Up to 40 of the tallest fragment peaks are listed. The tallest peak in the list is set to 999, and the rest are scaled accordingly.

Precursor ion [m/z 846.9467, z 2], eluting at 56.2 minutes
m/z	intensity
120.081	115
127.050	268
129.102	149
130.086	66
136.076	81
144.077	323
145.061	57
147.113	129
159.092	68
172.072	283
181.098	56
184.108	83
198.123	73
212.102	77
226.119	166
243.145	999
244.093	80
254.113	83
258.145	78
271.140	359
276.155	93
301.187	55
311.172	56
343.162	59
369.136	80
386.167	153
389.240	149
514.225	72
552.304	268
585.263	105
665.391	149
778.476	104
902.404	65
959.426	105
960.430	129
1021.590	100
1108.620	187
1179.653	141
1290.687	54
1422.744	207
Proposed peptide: [+57.0215]-NVDQASGSVLLYLEK, 80%
Peak identities: 127.050 is int SG-H2O; 129.102 is y1-H2O; 130.086 is y1-NH3; 136.076 is immonium Y; 144.077 is a1; 145.061 is int SG; 147.113 is y1; 172.072 is b1; 243.145 is a2; 244.093 is int DQ; 254.113 is b2-NH3; 258.145 is y2-H2O; 271.140 is b2; 276.155 is y2; 343.162 is int VDQ; 369.136 is b3-NH3; 386.167 is b3; 389.240 is y3; 514.225 is b4; 552.304 is y4; 585.263 is b5; 665.391 is y5; 778.476 is y6; 1021.590 is y9; 1108.620 is y10; 1179.653 is y11; 1290.687 is y12-NH3; 1422.744 is y13

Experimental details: The sample was digested using trypsin. Recorded with HCD fragmentation (instrument: Q Exactive HF).